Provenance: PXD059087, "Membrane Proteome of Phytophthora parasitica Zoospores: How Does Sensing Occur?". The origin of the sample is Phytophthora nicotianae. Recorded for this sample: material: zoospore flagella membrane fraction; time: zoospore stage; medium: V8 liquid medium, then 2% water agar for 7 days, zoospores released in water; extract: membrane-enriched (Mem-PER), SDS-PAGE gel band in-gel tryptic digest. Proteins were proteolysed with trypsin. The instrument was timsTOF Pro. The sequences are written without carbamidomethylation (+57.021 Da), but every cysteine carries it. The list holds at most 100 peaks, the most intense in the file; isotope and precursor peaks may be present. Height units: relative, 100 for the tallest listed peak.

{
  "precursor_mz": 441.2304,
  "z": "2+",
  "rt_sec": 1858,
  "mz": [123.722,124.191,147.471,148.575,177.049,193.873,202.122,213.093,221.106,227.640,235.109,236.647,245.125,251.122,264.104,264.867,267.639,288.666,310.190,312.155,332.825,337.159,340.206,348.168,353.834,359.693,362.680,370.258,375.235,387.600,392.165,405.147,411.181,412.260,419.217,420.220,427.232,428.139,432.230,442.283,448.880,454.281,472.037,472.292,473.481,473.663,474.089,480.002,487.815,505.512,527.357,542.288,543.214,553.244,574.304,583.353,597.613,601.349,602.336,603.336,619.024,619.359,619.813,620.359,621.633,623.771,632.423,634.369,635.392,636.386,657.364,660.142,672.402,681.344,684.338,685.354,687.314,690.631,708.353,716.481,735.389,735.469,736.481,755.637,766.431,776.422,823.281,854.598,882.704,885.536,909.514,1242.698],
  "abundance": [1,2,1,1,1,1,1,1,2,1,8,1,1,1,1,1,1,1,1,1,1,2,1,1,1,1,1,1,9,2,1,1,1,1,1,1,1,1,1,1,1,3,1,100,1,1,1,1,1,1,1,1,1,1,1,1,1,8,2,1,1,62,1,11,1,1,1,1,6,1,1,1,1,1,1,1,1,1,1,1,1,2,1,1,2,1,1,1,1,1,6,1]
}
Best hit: DFFPLSR [99%]
Modifications: none | Elemental formula: C42H60N10O11 | Monoisotopic mass: 880.4443 Da | Explained intensity: 75% | Backbone bonds with an ion: 4 of 6 | Measured neutral mass: 880.446 Da | Stretches of unproven order: L5-R7
Fragment matches: 227.64 (y_4-H2O++); 235.11 (a_2+); 236.65 (y_4++); 245.13 (y_2-NH3+); 375.24 (y_3+); 392.17 (b_3-H2O+); 432.23 (prec-H2O++); 454.28 (y_4-H2O+); 472.29 (y_4+); 601.35 (y_5-H2O+); 602.34 (y_5-NH3+); 603.34 (y_5-NH3+ isotope); 619.36 (y_5+); 620.36 (y_5+ isotope); 766.43 (y_6+)